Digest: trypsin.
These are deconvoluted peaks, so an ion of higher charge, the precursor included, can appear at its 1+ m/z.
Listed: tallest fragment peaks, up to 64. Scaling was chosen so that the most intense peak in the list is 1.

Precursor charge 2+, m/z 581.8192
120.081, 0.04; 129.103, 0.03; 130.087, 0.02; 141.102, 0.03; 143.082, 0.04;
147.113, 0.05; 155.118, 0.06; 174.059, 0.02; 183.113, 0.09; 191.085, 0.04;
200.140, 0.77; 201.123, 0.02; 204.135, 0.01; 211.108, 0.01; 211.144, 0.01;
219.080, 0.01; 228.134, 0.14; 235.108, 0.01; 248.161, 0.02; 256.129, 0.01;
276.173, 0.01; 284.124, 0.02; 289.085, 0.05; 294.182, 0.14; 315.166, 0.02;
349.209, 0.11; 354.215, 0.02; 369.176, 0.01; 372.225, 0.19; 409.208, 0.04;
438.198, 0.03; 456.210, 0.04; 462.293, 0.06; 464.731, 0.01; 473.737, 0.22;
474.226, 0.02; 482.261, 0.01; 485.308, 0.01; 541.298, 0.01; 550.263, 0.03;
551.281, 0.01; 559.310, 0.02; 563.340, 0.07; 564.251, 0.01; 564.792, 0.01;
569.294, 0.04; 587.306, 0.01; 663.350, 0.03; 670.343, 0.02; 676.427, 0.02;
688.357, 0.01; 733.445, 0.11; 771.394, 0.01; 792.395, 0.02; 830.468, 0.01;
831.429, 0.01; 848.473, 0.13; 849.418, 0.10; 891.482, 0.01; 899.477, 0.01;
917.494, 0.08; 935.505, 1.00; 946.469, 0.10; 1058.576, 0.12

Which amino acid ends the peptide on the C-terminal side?
K = lysine.

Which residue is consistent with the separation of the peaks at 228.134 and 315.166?
The gap amounts to 87.032; the matching residue is serine (S) at residue mass 87.032.

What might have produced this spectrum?
NISN[Deamidated]GLTITTK
How sure: secure

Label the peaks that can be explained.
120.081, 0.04 [n/a]; 129.103, 0.03 [y1-H2O]; 130.087, 0.02 [y1-NH3]; 141.102, 0.03 [n/a]; 143.082, 0.04 [n/a];
147.113, 0.05 [y1]; 155.118, 0.06 [n/a]; 174.059, 0.02 [n/a]; 183.113, 0.09 [internal IS-H2O]; 191.085, 0.04 [n/a];
200.140, 0.77 [a2]; 201.123, 0.02 [internal IS]; 204.135, 0.01 [n/a]; 211.108, 0.01 [b2-NH3]; 211.144, 0.01 [n/a];
219.080, 0.01 [n/a]; 228.134, 0.14 [b2]; 235.108, 0.01 [n/a]; 248.161, 0.02 [y2]; 256.129, 0.01 [n/a];
276.173, 0.01 [n/a]; 284.124, 0.02 [n/a]; 289.085, 0.05 [n/a]; 294.182, 0.14 [n/a]; 315.166, 0.02 [b3];
349.209, 0.11 [y3]; 354.215, 0.02 [n/a]; 369.176, 0.01 [n/a]; 372.225, 0.19 [n/a]; 409.208, 0.04 [n/a];
438.198, 0.03 [n/a]; 456.210, 0.04 [n/a]; 462.293, 0.06 [y4]; 464.731, 0.01 [n/a]; 473.737, 0.22 [n/a];
474.226, 0.02 [n/a]; 482.261, 0.01 [n/a]; 485.308, 0.01 [n/a]; 541.298, 0.01 [n/a]; 550.263, 0.03 [n/a];
551.281, 0.01 [n/a]; 559.310, 0.02 [n/a]; 563.340, 0.07 [y5]; 564.251, 0.01 [n/a]; 564.792, 0.01 [n/a];
569.294, 0.04 [n/a]; 587.306, 0.01 [n/a]; 663.350, 0.03 [n/a]; 670.343, 0.02 [n/a]; 676.427, 0.02 [y6];
688.357, 0.01 [n/a]; 733.445, 0.11 [y7]; 771.394, 0.01 [n/a]; 792.395, 0.02 [n/a]; 830.468, 0.01 [y8-H2O];
831.429, 0.01 [n/a]; 848.473, 0.13 [y8]; 849.418, 0.10 [n/a]; 891.482, 0.01 [n/a]; 899.477, 0.01 [n/a];
917.494, 0.08 [y9-H2O]; 935.505, 1.00 [y9]; 946.469, 0.10 [n/a]; 1058.576, 0.12 [n/a]

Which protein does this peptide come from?
Secernin-3 (LOC113495543, A0A7E5VP53, Trichoplusia ni), residues 190 to 200.